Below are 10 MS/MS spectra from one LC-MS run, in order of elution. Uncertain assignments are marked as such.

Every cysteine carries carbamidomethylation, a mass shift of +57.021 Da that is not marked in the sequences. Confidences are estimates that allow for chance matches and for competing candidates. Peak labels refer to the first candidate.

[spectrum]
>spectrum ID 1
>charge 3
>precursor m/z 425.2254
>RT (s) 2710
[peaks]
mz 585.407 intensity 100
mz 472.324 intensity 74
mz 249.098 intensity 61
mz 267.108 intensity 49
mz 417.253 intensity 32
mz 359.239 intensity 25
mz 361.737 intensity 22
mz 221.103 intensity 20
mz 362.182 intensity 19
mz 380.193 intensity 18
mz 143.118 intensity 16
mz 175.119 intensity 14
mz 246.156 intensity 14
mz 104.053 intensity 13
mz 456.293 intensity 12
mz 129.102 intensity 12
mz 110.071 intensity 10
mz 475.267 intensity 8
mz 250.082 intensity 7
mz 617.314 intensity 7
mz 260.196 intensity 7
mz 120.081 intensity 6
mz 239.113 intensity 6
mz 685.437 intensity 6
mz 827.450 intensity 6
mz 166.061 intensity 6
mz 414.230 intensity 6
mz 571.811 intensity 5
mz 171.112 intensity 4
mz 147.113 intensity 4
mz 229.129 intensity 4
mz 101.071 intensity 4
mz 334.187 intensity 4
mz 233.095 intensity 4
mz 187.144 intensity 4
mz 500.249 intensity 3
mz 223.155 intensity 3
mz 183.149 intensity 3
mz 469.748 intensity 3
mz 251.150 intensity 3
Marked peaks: y3+ 359.239, y1+ 175.119, y2+ 246.156, immonium M 104.053, y4+ 456.293, y6+ 685.437, y10++ 571.811, y2-NH3+ 229.129, a2+ 233.095
Candidate: MENDVTKPLAR
Chance of being right: 99%
Formula: C53H92N16O18S

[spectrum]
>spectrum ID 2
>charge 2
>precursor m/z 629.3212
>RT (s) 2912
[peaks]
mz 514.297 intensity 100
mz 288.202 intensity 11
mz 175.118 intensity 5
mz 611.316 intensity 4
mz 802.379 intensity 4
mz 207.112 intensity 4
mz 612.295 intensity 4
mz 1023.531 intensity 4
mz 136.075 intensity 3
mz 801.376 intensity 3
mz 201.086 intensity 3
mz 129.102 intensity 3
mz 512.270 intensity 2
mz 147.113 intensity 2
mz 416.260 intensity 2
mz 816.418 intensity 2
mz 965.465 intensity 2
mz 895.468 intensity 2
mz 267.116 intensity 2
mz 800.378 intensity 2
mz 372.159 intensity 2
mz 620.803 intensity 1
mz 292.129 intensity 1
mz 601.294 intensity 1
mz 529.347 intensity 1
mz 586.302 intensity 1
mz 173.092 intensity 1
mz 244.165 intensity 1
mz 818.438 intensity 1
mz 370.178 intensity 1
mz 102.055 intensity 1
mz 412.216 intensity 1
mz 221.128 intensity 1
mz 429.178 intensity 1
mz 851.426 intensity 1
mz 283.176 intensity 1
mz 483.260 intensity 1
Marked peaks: y1+ 175.118, a2+ 207.112, y10+ 1023.531, immonium Y 136.075, y10++ 512.270, y4+ 416.260, y8+ 895.468, parent-NH3++ 620.803, b3+ 292.129, y5+ 529.347
Candidate: AYGADNHLGIAR
Chance of being right: 90%
Formula: C54H84N18O17

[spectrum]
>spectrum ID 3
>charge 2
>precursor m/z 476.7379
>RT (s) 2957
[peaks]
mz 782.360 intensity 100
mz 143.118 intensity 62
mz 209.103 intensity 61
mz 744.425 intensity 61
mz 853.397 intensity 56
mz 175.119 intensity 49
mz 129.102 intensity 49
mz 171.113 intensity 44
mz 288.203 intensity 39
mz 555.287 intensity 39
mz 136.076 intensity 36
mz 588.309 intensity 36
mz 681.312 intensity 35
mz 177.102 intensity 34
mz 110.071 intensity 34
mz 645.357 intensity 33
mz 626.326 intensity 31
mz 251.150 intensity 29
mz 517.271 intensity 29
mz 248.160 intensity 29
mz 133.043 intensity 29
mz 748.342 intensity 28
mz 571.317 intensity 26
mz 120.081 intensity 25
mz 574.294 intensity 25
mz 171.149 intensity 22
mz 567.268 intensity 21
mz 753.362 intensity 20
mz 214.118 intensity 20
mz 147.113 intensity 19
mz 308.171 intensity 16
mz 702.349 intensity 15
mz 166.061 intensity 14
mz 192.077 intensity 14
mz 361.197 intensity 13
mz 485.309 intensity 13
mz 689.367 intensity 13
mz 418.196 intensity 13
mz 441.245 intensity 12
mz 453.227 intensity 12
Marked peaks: y6+ 782.360, a2+ 143.118, y7+ 853.397, y1+ 175.119, b2+ 171.113, y5+ 681.312, immonium F 120.081, y4+ 567.268, y7-H2O++ 418.196, y3+ 453.227
Candidate: VATNNFMR
Chance of being right: 99%
Formula: C40H65N13O12S

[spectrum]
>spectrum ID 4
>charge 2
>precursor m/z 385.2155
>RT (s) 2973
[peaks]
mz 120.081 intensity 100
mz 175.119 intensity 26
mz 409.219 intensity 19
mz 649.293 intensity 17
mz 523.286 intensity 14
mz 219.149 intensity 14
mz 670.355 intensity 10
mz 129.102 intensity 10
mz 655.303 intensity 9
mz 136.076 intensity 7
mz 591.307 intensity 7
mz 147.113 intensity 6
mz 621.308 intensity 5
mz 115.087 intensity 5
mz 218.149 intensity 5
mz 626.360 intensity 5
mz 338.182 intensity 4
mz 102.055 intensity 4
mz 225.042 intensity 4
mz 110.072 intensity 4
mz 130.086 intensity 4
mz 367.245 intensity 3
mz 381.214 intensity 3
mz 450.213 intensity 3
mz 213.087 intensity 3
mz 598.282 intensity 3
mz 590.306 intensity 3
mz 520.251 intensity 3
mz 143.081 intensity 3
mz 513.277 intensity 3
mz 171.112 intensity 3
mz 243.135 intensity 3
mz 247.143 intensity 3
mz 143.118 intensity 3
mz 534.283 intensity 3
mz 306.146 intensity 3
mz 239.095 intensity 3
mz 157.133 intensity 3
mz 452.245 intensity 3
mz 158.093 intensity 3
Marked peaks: immonium F 120.081, y5+ 523.286, a2+ 219.149, y6+ 670.355, y1-H2O+ 129.102, immonium Y 136.076, y1+ 147.113, int. AA-CO 115.087, y2+ 218.149, y1-NH3+ 130.086, y3+ 381.214, int. AA 143.081, b2+ 247.143, int. AAY 306.146, y4+ 452.245
Candidate: VFAAYAK
Chance of being right: 99%
Formula: C38H56N8O9

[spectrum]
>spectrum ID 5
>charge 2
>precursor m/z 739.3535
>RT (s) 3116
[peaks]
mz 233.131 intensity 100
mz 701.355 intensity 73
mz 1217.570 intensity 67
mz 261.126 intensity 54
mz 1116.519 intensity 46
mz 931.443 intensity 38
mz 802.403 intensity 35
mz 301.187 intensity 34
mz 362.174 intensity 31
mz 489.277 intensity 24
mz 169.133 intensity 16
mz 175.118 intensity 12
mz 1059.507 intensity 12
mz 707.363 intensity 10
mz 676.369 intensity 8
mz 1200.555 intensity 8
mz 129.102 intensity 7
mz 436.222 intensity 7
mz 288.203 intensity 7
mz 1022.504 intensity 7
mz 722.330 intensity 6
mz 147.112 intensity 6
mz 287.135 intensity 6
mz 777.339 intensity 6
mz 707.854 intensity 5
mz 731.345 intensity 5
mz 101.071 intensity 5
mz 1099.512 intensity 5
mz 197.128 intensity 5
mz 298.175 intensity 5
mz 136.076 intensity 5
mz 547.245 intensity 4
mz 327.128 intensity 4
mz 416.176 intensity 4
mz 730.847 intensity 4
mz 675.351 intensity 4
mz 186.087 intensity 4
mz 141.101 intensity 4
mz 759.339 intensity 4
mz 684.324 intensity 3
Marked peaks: a2+ 233.131, y7+ 701.355, y12+ 1217.570, b2+ 261.126, y11+ 1116.519, y9+ 931.443, y8+ 802.403, b3+ 362.174, y5+ 489.277, y1+ 175.118, y10+ 1059.507, y12-NH3+ 1200.555, y2+ 288.203, int. TGQ 287.135, b7+ 777.339, immonium Q 101.071, y11-NH3+ 1099.512, b2-CH4SO+ 197.128, b3-CH4SO+ 298.175, b5+ 547.245, int. PDGG 327.128, int. TGQE 416.176, int. GQ 186.087, b7-H2O+ 759.339, y7-NH3+ 684.324
Candidate: M(+15.99)ITGQETPDGGSIR
Chance of being right: 99%
Formula: C59H100N18O24S

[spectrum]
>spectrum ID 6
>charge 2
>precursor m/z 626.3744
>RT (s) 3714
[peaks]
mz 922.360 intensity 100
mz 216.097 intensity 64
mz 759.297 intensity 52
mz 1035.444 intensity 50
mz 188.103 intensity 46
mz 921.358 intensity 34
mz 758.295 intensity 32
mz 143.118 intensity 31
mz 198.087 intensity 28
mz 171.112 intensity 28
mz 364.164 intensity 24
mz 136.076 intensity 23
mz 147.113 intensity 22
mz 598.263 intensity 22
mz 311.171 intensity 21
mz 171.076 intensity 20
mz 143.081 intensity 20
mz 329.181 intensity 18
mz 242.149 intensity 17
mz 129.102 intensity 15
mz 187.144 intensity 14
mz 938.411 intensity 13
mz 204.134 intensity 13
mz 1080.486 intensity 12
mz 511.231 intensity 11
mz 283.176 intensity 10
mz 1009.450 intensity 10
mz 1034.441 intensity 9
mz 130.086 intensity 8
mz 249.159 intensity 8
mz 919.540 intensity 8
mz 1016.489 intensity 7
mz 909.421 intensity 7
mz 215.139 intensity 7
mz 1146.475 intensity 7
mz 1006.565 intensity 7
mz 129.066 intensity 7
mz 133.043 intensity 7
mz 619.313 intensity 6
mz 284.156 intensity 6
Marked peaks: y1+ 147.113, y1-H2O+ 129.102, y1-NH3+ 130.086, b9+ 919.540, b10+ 1006.565
Candidate: RPVAPIGLDSVK
Chance of being right: 90%
Formula: C56H98N16O16
Further peaks fit a co-eluting peptide: NTLYCSFCGK (2+), giving y2+ 204.134, b2+ 216.097, b3+ 329.181, y3+ 364.164, y4+ 511.231, y5+ 598.263, y6+ 758.295, y7+ 921.358, y8+ 1034.441

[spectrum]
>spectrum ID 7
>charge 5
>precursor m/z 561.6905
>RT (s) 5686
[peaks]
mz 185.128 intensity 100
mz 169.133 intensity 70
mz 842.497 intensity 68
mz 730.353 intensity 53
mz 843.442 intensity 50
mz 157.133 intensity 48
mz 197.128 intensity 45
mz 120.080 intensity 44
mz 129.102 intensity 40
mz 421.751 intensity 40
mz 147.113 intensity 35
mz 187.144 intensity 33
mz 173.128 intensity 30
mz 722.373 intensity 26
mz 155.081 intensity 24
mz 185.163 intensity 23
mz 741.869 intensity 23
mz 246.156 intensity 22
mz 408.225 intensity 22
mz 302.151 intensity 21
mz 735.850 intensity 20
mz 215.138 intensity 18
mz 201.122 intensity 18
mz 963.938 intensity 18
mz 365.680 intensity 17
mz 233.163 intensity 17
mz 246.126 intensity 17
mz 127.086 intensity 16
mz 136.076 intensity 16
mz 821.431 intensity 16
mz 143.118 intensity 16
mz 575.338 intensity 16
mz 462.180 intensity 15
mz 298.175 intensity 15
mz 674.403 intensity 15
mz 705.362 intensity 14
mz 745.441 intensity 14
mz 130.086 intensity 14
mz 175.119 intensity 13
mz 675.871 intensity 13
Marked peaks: b2+ 185.128, a2+ 157.133, y1-H2O+ 129.102, y1+ 147.113, y2-NH3+ 201.122, y17++ 963.938, int. PVT 298.175, y1-NH3+ 130.086
Candidate: IAVPVTLAIGDHDEAVKLDHTEMMAK
Chance of being right: 60%

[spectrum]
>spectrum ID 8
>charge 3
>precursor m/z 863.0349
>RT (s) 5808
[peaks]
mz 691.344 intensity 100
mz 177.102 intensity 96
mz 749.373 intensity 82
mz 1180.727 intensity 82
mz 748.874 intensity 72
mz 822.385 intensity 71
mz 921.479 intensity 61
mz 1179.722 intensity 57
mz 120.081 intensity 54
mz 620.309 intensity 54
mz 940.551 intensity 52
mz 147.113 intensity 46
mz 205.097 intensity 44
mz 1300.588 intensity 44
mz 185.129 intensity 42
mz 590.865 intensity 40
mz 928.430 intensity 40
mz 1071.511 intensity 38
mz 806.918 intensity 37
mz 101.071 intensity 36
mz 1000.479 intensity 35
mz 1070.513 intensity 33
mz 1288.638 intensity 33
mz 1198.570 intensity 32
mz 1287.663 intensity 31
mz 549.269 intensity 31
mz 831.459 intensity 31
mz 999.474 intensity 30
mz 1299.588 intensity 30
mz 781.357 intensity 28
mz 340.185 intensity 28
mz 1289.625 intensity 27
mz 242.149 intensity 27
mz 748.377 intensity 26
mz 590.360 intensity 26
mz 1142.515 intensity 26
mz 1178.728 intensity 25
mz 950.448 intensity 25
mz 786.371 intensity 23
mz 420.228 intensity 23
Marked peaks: y6+ 691.344, a2+ 177.102, y7+ 822.385, immonium F 120.081, y5+ 620.309, y1+ 147.113, b2+ 205.097, immonium Q 101.071, y4+ 549.269, y8+ 950.448, y3+ 420.228
Candidate: GFTQDDAHIFCTDEQMAAECLK
Chance of being right: 90%
Formula: C108H163N29O39S3

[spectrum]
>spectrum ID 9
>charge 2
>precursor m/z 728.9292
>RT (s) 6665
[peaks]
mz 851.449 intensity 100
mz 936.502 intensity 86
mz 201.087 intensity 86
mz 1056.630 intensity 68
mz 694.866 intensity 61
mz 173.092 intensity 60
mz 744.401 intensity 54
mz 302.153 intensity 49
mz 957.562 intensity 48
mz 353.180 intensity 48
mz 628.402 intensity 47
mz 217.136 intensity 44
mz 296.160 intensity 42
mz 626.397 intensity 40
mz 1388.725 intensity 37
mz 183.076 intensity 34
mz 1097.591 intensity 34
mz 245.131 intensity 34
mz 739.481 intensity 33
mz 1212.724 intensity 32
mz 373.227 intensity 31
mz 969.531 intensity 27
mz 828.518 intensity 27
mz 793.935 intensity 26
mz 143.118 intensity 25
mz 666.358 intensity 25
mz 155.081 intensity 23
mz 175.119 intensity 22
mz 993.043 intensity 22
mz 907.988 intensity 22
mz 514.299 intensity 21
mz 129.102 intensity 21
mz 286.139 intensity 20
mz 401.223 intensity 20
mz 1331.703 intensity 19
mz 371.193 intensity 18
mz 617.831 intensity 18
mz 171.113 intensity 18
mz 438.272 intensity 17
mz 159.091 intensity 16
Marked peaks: y10+ 1056.630, b3+ 302.153, y9+ 957.562, y6+ 628.402, a2+ 217.136, b2+ 245.131, y12+ 1212.724, a4+ 373.227, y8+ 828.518, y1-H2O+ 129.102, b4+ 401.223
Candidate: MLGVVETVPASILK
Chance of being right: 90%
Formula: C66H117N15O19S

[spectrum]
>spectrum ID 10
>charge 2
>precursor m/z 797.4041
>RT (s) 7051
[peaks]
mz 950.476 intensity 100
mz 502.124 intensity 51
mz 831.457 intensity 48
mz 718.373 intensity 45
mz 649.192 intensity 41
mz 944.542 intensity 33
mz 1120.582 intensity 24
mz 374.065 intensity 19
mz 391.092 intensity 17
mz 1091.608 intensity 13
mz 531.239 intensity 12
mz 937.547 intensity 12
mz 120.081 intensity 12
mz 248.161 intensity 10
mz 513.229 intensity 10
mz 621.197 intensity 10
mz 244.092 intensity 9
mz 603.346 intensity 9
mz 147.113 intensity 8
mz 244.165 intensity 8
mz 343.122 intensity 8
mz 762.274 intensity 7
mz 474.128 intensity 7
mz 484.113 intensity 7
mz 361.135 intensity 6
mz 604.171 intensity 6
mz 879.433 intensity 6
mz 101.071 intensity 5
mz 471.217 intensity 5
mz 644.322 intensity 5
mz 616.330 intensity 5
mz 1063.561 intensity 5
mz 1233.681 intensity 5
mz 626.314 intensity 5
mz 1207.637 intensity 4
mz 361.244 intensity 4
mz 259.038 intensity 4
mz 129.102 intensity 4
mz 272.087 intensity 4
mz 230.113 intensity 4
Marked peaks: y8+ 950.476, y10+ 1120.582, b6+ 531.239, b6-H2O+ 513.229, b4-H2O+ 343.122, b4+ 361.135, b7+ 644.322, a7+ 616.330, y9+ 1063.561, b7-H2O+ 626.314, b3-H2O+ 272.087
Candidate: SDSALGIPGIMDVYR
Chance of being right: 90%
Formula: C69H112N18O23S

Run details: Protein digestion was performed with trypsin. Setup: Orbitrap Exploris 480, HCD.